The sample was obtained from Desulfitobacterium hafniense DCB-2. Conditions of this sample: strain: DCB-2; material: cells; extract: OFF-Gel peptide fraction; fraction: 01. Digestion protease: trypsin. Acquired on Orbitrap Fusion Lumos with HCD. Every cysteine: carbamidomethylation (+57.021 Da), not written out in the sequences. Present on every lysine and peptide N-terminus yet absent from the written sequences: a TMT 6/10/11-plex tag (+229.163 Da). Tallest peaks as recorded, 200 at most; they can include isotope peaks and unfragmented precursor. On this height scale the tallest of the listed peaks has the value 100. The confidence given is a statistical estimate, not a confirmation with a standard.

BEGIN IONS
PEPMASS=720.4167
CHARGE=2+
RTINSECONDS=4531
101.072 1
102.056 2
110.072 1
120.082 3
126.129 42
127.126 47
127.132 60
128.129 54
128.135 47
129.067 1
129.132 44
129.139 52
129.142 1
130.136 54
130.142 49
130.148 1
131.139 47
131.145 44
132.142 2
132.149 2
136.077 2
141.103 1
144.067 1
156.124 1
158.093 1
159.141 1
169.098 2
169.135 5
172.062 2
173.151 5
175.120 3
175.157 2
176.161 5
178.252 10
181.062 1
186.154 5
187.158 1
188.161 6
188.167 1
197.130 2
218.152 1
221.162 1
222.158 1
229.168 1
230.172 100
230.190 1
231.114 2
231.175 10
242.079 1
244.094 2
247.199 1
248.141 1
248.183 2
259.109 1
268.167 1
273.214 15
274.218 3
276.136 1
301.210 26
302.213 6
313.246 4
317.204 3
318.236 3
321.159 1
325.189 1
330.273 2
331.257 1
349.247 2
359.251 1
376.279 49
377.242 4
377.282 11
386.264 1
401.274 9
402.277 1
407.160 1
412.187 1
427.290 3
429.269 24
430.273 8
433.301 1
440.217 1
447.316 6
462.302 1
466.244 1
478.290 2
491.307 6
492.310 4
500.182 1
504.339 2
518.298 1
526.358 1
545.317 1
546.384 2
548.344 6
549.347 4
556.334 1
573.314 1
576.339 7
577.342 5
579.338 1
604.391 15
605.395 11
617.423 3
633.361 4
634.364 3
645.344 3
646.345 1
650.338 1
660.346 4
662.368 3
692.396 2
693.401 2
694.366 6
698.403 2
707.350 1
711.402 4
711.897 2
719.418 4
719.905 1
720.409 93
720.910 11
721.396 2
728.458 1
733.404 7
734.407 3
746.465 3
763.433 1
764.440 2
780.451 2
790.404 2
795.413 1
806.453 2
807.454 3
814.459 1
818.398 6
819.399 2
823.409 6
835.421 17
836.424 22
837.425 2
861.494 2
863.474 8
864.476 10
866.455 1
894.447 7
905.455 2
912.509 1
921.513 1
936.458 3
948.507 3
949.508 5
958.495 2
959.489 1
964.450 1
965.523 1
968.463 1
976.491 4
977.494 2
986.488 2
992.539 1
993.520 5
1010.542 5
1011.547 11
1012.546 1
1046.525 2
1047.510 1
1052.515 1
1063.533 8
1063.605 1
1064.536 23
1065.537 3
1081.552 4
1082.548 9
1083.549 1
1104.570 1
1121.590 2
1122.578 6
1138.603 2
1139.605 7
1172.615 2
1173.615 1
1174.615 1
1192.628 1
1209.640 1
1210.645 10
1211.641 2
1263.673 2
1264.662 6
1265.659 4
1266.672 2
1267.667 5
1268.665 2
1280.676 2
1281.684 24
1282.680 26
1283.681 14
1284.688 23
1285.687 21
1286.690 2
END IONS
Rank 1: FTTDEAVAK
Chance of being right: 0.99
Modifications: only the fixed ones
Elemental formula: C59[13C]8H108N12[15N]2O20
Theoretical neutral mass: 1438.8073 Da
Mass error: +8.0 ppm
Intensity explained: 50%
Bond coverage: 8 of 8
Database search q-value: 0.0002
From protein: Ig domain protein group 2 domain protein (Dhaf_0685, B8FVW3)
Observed mass: 1438.819 Da
Annotation:
m/z 376.279: y1
m/z 447.316: y2
m/z 546.384: y3
m/z 617.423: y4
m/z 746.465: y5
m/z 861.494: y6
m/z 377.242: b1
m/z 478.290: b2
m/z 579.338: b3
m/z 694.366: b4
m/z 823.409: b5
m/z 894.447: b6
m/z 993.520: b7
m/z 359.251: y1-NH3
m/z 728.458: y5-H2O
m/z 349.247: a1
m/z 795.413: a5
m/z 866.455: a6
m/z 965.523: a7
m/z 102.056: Imm-E
m/z 120.082: Imm-F
m/z 230.172: tag ion
m/z 126.129: reporter ion
m/z 127.126: reporter ion
m/z 127.132: reporter ion
m/z 128.129: reporter ion
m/z 128.135: reporter ion
m/z 129.132: reporter ion
m/z 129.139: reporter ion
m/z 129.142: reporter ion
m/z 130.136: reporter ion
m/z 130.142: reporter ion
m/z 130.148: reporter ion
m/z 131.139: reporter ion
m/z 131.145: reporter ion
m/z 132.142: reporter ion M+1
m/z 132.149: reporter ion M+1
m/z 231.175: tag ion M+1
m/z 377.282: y1 M+1